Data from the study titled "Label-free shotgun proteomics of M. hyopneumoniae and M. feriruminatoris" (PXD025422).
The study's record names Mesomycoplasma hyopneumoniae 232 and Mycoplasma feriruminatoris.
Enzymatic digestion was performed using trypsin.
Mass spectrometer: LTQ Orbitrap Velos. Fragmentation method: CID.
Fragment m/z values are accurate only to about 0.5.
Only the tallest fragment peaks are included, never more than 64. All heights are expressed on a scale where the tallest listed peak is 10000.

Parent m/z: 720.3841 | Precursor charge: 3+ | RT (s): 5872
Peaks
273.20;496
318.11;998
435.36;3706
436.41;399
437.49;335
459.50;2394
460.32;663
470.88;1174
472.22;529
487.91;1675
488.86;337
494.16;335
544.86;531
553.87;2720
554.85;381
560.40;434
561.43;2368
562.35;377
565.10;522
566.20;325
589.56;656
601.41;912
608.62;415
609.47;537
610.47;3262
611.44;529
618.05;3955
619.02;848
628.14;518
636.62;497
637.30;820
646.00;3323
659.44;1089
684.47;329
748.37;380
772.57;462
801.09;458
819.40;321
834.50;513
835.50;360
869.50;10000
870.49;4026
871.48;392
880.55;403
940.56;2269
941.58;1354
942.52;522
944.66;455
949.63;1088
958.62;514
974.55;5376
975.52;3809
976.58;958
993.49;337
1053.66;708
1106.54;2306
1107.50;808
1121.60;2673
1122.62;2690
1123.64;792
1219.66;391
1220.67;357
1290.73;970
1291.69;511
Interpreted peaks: 435.36 [y8++], 470.88 [y9++], 472.22 [b5], 544.86 [b11-H2O++], 553.87 [b11++ or y11-H2O++], 560.40 [y5], 601.41 [b12-H2O++], 610.47 [b12++], 637.30 [b13-H2O++ or b13-NH3++], 646.00 [b13++], 659.44 [y6], 772.57 [y7], 869.50 [y8], 870.49 [y8 isotope], 940.56 [y9], 941.58 [y9 isotope], 949.63 [b19++], 1053.66 [y10], 1106.54 [b11], 1107.50 [b11 isotope], 1219.66 [b12], 1220.67 [b12 isotope], 1290.73 [b13], 1291.69 [b13 isotope]
Leading candidate: ILSSASC(cam)TTNALAPLVNALDK
Reliability: probable
Bond coverage: 8 of 20 | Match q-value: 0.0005 | Protein match: Glyceraldehyde-3-phosphate dehydrogenase (gap, Q602B4) | Species: Mesomycoplasma hyopneumoniae